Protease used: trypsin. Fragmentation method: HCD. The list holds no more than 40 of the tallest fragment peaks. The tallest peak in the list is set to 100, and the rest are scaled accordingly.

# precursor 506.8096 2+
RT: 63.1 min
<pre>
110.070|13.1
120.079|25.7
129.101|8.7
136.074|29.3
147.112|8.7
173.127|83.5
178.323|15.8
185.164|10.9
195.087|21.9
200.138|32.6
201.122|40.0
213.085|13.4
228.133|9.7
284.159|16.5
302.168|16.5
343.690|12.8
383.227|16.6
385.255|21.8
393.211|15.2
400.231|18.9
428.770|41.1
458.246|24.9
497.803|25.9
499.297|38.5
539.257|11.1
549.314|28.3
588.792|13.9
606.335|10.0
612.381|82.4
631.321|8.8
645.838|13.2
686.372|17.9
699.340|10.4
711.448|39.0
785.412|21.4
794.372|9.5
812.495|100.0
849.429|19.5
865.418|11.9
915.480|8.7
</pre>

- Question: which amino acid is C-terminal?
  Arginine (R).

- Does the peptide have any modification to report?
  The answer is no.

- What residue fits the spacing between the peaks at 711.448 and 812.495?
  The gap is 101.047, which matches threonine (T), residue mass 101.048.

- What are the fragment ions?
  385.255,y3+ +PLR
499.297,y4+ +N
612.381,y5+ +L
711.448,y6+ +V
812.495,y7+ +T
201.122,b2+ +SL
302.168,b3+ +T
284.159,b3-H2O+
383.227,b4-H2O+
173.127,a2+
497.803,p-H2O++
200.138,internal LN-CO
228.133,internal LN

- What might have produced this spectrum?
  SLTVLNPLR
Conf.: 99%
Other contenders: none

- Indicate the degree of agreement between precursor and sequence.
  From the calculated m/z, 506.8111, an error of -3.0 ppm follows.

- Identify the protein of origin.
  Protein YIP (RHTO0S_08e08262g, A0A061B3A1, Rhodotorula toruloides), residues 108 to 116 (not unique: other genes encoding it, 2).

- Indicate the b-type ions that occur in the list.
  b2 and b3.